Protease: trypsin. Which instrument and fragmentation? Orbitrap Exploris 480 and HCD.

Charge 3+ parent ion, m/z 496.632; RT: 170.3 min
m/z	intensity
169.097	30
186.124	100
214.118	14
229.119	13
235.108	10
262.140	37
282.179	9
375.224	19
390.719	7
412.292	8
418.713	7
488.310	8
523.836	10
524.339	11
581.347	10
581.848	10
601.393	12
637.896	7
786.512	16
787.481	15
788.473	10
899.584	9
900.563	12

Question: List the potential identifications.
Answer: NVLDFLK[+57.0215]LIIDK - 90%

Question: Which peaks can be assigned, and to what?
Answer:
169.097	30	unassigned
186.124	100	a2
214.118	14	b2
229.119	13	int LD
235.108	10	unassigned
262.140	37	y2
282.179	9	unassigned
375.224	19	y3
390.719	7	unassigned
412.292	8	int LK[+57.0215]L
418.713	7	unassigned
488.310	8	y4
523.836	10	y8++
524.339	11	y8++ isotope
581.347	10	y9++
581.848	10	y9++ isotope
601.393	12	y5
637.896	7	y10++
786.512	16	y6
787.481	15	unassigned
788.473	10	unassigned
899.584	9	y7
900.563	12	unassigned